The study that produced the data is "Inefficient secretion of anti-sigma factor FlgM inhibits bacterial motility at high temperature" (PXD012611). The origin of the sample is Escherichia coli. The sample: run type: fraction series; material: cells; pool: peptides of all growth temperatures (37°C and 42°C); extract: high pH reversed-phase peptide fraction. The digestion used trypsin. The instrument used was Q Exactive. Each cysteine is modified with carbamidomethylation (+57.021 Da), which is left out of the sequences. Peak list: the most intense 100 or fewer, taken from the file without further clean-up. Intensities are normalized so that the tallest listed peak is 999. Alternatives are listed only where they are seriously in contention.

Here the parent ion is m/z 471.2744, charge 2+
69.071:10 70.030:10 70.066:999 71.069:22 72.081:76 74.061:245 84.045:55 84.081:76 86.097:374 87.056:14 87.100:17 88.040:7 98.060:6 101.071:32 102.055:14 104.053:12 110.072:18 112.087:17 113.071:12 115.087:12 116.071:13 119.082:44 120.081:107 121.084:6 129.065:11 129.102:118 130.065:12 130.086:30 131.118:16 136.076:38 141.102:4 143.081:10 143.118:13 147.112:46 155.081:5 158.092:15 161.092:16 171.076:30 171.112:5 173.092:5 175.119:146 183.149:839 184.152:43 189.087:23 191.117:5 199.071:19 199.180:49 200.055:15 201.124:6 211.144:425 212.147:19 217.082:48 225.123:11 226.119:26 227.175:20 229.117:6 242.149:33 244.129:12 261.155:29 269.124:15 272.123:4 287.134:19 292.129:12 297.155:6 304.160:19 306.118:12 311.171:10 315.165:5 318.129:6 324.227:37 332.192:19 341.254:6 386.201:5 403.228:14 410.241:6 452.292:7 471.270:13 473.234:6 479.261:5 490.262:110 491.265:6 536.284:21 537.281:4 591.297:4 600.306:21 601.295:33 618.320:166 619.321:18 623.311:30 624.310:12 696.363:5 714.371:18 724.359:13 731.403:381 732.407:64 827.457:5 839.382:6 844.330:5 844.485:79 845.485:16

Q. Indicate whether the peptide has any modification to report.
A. None.

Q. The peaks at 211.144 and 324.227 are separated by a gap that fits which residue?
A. gap=113.083; residue=leucine or isoleucine (L/I); residue mass=113.084

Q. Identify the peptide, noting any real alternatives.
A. PIIQSVER
Confidence: very high, 99%

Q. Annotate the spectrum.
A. 70.07: imm(P) | 183.15: a(2) | 211.14: b(2) | 731.40: y(6) | 86.10: imm(L/I) | 618.32: y(5) | 175.12: y(1) | 490.26: y(4) | 844.49: y(7) | 72.08: imm(V) | 732.41: y(6) iso1 | 84.05: imm(E-H2O) | 199.18: int(II-CO) | 184.15: a(2) iso1 | 324.23: b(3) | 242.15: int(IQ) | 601.30: y(5)-NH3 | 101.07: imm(Q) | 71.07: imm(P) iso1 | 600.31: y(5)-H2O | 227.18: int(II) | 304.16: y(2) | 287.13: y(2)-NH3 | 212.15: b(2) iso1 | 714.37: y(6)-NH3 | 619.32: y(5) iso1 | 87.10: imm(L/I) iso1 | 112.09: imm(R-NH3) | 845.49: y(7) iso1 | 158.09: y(1)-NH3 | 403.23: y(3) | 102.06: imm(E) | 471.27: p^2 | 297.16: int(QSV-H2O) | 473.23: y(4)-NH3 | 229.12: int(VE) | 201.12: int(VE-CO) | 491.27: y(4) iso1 | 315.17: int(QSV) | 827.46: y(7)-NH3 | 386.20: y(3)-NH3